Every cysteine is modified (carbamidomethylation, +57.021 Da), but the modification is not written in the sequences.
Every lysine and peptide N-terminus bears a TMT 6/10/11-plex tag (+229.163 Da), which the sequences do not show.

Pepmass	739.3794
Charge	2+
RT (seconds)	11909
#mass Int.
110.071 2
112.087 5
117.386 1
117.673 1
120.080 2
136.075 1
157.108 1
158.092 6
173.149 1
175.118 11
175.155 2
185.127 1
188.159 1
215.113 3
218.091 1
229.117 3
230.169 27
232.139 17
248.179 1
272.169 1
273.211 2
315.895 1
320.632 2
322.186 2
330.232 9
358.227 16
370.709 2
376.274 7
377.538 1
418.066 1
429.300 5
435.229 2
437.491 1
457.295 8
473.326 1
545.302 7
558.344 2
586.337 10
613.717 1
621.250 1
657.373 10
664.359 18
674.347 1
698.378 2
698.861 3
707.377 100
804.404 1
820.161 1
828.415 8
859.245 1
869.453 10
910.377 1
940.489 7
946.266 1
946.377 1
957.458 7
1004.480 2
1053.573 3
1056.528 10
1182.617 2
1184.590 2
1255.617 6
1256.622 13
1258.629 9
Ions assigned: y1 +R 175.118, y2 +G 232.139, y5 +ALE 545.302, y6 +E 674.347, b1 +Q 358.227, b2 +V 457.295, b3 +E 586.337, b4 +A 657.373, b5 +M(+15.99) 804.404, b7 +EA 1004.480, y1-H2O 157.108, y1-NH3 158.092, y2-NH3 215.113, y8-CH4SO 828.415, y9-CH4SO 957.458, y10-CH4SO 1056.528, b6-CH4SO 869.453, b7-CH4SO 940.489, b8-CH4SO 1053.573, b9-CH4SO 1182.617, a1 330.232, a2 429.300, a3 558.344, prec-CH4SO^2 707.377, imm. R-NH3 112.087, tag ion 230.169
Top candidate: QVEAM(+15.99)EALEGR
P(correct): 0.99
Modifications: oxidation on M5; Calculated monoisotopic mass: 1476.7445 Da; Intensity explained: 73%; Bonds covered: 9 of 10; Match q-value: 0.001; Protein's organism: Chlamydomonas reinhardtii; Measured neutral mass: 1476.744 Da

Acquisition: This one is from Chlamydomonas reinhardtii. Experimental condition: method: TMT 6-plex, Q Exactive Plus. The digesting enzyme was trypsin. MS2 fragmentation method: HCD.